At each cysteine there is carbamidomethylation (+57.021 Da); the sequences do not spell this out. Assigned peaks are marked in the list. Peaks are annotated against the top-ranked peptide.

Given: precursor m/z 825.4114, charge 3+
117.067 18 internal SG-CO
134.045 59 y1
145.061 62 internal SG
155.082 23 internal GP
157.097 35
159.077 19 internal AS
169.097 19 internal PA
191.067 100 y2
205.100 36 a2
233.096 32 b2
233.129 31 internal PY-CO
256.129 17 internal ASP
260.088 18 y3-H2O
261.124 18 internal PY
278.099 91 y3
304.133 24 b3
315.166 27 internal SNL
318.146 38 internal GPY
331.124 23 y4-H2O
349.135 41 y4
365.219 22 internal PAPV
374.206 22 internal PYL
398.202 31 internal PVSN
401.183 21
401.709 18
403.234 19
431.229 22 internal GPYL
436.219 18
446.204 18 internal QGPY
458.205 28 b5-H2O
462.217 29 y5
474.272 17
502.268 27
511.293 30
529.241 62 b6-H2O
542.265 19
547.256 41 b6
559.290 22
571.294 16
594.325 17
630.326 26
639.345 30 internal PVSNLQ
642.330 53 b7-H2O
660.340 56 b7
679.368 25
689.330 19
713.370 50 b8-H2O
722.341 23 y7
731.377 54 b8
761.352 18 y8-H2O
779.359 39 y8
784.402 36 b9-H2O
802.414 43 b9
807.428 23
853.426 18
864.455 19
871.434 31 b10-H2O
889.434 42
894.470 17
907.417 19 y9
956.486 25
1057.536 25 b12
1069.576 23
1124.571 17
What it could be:
#1 TMATAALAASPAPVSNLQGPYLASGD (confidence 99%)
Modifications: none | Chemical formula: C107H172N28O37S | Precursor error: -1.4 ppm | Bond coverage: 15 of 25 | Species: Homo sapiens

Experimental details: The sample derives from Homo sapiens. Peptide fragmentation: HCD.